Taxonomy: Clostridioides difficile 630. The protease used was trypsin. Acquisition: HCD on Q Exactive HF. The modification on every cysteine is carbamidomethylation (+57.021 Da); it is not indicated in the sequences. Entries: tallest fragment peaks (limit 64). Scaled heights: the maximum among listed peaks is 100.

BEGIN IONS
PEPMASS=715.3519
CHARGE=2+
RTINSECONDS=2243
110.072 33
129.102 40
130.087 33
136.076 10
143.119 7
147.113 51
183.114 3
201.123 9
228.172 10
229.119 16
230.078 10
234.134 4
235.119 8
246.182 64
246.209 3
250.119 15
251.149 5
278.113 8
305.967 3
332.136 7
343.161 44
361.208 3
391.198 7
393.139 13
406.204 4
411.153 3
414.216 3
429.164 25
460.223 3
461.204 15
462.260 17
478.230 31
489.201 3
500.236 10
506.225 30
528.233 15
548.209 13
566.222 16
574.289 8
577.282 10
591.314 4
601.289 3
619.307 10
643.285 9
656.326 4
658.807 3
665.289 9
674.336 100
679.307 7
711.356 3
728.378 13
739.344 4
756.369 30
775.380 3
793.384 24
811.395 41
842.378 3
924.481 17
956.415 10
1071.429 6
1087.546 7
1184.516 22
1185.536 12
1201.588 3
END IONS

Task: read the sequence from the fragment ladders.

Converting the precursor at m/z 715.3519 (2+) to neutral mass gives 1428.689 Da.

y ions read from the C-terminal end; the starting point is water plus a proton (19.018):
y1 147.113: +128.095 = K
y2 246.182: +99.069 = V
y3 361.208: +115.026 = D
y4 462.260: +101.052 = T
y5 577.282: +115.022 = D
y6 674.336: +97.054 = P
y7 811.395: +137.059 = H
y8 924.481: +113.086 = L/I
y9 1087.546: +163.065 = Y
y10 1201.588: +114.042 = N
Gap between the last y ion and the whole peptide (MH+): 228.11 = a gap that fits D + L/I, or E + V, or M + P (order open)

The b-ion series, read from the N-terminus, with a start of 1.007 (one proton):
b2 229.119: +228.112 = a gap that fits D + L/I, or E + V, or M + P (order open)
b3 343.161: +114.042 = N
b4 506.225: +163.064 = Y
b5 619.307: +113.082 = L/I
b6 756.369: +137.062 = H
b ion 1184.516: +428.147 = an unassigned stretch
MH+ less water exceeds the last b ion by 227.17, corresponding to a gap that fits K + V (order open)

From these steps alone: {228.112}NYLHPDTDVK. Mass does not tell L from I, so L stands for either.

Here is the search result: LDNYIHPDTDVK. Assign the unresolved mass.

Gap 228.112 -> LD (228.111)
Total: 1428.689 Da calculated, 1428.689 Da from the precursor.

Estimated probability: 99%
Peak identities:
674.336,y6
246.182,y2
147.113,y1
343.161,b3
811.395,y7
129.102,y1-H2O
130.087,y1-NH3
110.072,H immonium
478.230,a4
506.225,b4
756.369,b6
429.164,int PDTD
793.384,y7-H2O
1184.516,b10
462.260,y4
924.481,y8
229.119,b2
250.119,int NY-CO
528.233,int PDTDV
393.139,int DNY
728.378,a6
136.076,Y immonium
619.307,b5
230.078,int DN
577.282,y5
228.172,y2-H2O
201.123,a2
235.119,int HP
278.113,int NY
1087.546,y9
391.198,int NYI
251.149,int IH
739.344,b6-NH3
656.326,y6-H2O
406.204,y7++
591.314,a5
1201.588,y10
361.208,y3
658.807,y11++
489.201,b4-NH3
414.216,int YIH